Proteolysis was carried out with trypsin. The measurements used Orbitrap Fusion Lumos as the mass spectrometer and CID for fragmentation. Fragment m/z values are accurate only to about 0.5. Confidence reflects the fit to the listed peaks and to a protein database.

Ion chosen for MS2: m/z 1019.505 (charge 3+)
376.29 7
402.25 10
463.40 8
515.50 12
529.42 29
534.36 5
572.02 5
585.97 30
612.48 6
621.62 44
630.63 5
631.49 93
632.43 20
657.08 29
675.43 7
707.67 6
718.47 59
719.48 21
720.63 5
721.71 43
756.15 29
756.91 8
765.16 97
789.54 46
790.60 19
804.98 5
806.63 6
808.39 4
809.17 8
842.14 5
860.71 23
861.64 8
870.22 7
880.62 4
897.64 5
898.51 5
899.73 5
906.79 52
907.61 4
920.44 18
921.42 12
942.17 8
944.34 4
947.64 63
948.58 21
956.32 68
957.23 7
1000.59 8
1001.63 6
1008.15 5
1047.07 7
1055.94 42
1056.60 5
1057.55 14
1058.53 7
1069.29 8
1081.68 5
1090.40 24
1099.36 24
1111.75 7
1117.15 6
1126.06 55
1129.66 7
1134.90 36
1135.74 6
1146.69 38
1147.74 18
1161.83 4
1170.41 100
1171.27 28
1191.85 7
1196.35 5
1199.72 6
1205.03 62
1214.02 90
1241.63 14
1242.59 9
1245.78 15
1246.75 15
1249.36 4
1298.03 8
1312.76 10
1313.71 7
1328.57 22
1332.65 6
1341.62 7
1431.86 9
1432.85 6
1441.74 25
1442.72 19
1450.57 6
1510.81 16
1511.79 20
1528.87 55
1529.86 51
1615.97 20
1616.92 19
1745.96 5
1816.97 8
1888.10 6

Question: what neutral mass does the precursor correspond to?
Result 3055.493 Da; calc: (m/z − 1.00728) × 3.

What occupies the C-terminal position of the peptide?
It is lysine (K).

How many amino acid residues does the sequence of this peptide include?
27 residues in total.

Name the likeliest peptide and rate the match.
  (tmt)-GDGSEMNHLAAESPGEVQASAASPASK(tmt) (0.99)

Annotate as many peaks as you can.
y1 at 376.29 | b2 at 402.25 | y2 at 463.40 | b8++ at 529.42 | y3 at 534.36 | b9++ at 585.97 | b10++ at 621.62 | y4 at 631.49 | y4 isotope at 632.43 | b11++ at 657.08 | b5 at 675.43 | y5 at 718.47 | y5 isotope at 719.48 | b12++ at 721.71 | b13-H2O++ or y14-H2O++ at 756.15 | y14++ or b13++ at 765.16 | y6 at 789.54 | y6 isotope at 790.60 | b15++ at 842.14 | y7 at 860.71 | y7 isotope at 861.64 | b16++ at 906.79 | b7 at 920.44 | b7 isotope at 921.42 | y18++ at 944.34 | y8 at 947.64 | y8 isotope at 948.58 | b17++ at 956.32 | b19++ at 1055.94 | b8 at 1057.55 | b8 isotope at 1058.53 | y20++ at 1069.29 | b20-H2O++ or b20-NH3++ at 1090.40 | b20++ at 1099.36 | y21-H2O++ at 1117.15 | y21++ at 1126.06 | y10-NH3 at 1129.66 | b21++ at 1134.90 | y10 at 1146.69 | y10 isotope at 1147.74 | b22++ at 1170.41 | y22++ at 1191.85 | b23++ at 1214.02 | b10 at 1241.63 | b10 isotope at 1242.59 | y11 at 1245.78 | y11 isotope at 1246.75 | b11 at 1312.76 | b11 isotope at 1313.71 | y25++ at 1328.57 | y13 at 1431.86 | y13 isotope at 1432.85 | b12 at 1441.74 | b12 isotope at 1442.72 | b13-H2O or y14-H2O at 1510.81 | y14-NH3 or b13-NH3 at 1511.79 | y14 at 1528.87 | y14 isotope at 1529.86 | y15 at 1615.97 | y15 isotope at 1616.92

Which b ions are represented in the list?
b2, b5, b7, b8, b9, b10, b11, b12, b15, b16, b17, b19, b20, b21, b22 and b23.

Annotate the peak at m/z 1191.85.
The ion observed at m/z 1191.85 is y22++. It represents the last 22 residues (MNHLAAESPGEVQASAASPASK), charge 2+.